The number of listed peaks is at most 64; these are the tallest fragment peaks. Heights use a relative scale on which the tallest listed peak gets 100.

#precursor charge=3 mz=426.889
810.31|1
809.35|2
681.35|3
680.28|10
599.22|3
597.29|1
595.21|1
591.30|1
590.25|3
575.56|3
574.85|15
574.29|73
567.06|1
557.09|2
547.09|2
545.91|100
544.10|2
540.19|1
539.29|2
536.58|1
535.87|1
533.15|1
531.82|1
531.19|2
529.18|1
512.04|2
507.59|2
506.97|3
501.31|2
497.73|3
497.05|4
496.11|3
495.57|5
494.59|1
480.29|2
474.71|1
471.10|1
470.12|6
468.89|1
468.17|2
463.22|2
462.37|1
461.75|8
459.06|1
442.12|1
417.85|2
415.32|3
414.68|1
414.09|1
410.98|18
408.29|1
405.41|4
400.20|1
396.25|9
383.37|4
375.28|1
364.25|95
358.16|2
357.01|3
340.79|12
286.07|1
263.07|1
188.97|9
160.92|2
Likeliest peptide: MGPAIEPAHVEK
Probability: 99%
Molecular formula: C56H91N15O17S | Calculated mass: 1277.6438 Da | Bond coverage: 6 of 11 | Source protein: Aldehyde dehydrogenase (aldY2, Q9HRB5) | Protein positions: 320-331 | Taxon: Halobacterium salinarum | Precursor neutral mass: 1277.645 Da | Cleavage: one end was not made by the enzyme
Marked peaks:
545.91: y10(2+)
364.25: y10(3+)
574.29: y11(2+)
340.79: y6(2+)
680.28: y6
188.97: b2
396.25: y7-H2O(2+)
461.75: y8(2+)
470.12: b5
405.41: y7(2+)
357.01: b4
681.35: y6 13C
599.22: b6
512.04: y4
160.92: a2
471.10: b5 13C

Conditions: The study covers Halobacterium salinarum and Homo sapiens. Sample conditions: strain: NRC-1; material: gas vesicle-depleted cell lysate; medium: complex Halobacterium medium with trace metals (CM+). The peptides result from digestion with trypsin. Acquisition: CID on LTQ Orbitrap. Fragments were measured at unit resolution, so match them within 0.5 m/z.